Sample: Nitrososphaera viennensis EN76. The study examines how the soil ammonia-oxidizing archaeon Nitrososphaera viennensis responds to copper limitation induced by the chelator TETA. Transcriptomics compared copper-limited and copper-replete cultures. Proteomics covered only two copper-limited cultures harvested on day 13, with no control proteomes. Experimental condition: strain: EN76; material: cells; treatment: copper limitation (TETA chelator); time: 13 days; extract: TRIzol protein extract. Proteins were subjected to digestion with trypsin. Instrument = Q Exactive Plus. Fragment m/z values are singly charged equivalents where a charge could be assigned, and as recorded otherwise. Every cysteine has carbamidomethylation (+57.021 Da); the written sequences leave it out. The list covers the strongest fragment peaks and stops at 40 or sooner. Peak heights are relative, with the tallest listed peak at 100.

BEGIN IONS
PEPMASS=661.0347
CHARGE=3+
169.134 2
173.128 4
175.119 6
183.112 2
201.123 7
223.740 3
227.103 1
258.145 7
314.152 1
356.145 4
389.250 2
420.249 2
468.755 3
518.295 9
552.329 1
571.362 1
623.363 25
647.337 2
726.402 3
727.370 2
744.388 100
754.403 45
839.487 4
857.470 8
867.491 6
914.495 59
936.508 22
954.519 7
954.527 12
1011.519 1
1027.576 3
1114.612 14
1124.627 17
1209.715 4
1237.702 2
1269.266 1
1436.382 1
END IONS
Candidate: GARPVAAMISLGLPEEITR
Match confidence: 0.99
Other contenders: none
Precursor error: -0.2 ppm; Cleavages seen: 12 of 18; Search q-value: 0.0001; Neutral mass: 1980.082 Da
Ions assigned:
ion	m/z
y1+	175.119
y3+	389.250
y4+	518.295
y5+	647.337
y6+	744.388
y7+	857.470
y8+	914.495
y9+	1027.576
y10+	1114.612
b6+	552.329
b7+	623.363
b8+	754.403
b9+	867.491
b10+	954.519
b12+	1124.627
b13+	1237.702
y6-NH3+	727.370
b10-H2O+	936.508
b10-H2O++	468.755
a9+	839.487
a13+	1209.715
int(IS-CO)	173.128
int(IS-H2O)	183.112
int(IS)	201.123
int(PE)	227.103
int(SLG)	258.145
int(PEE)	356.145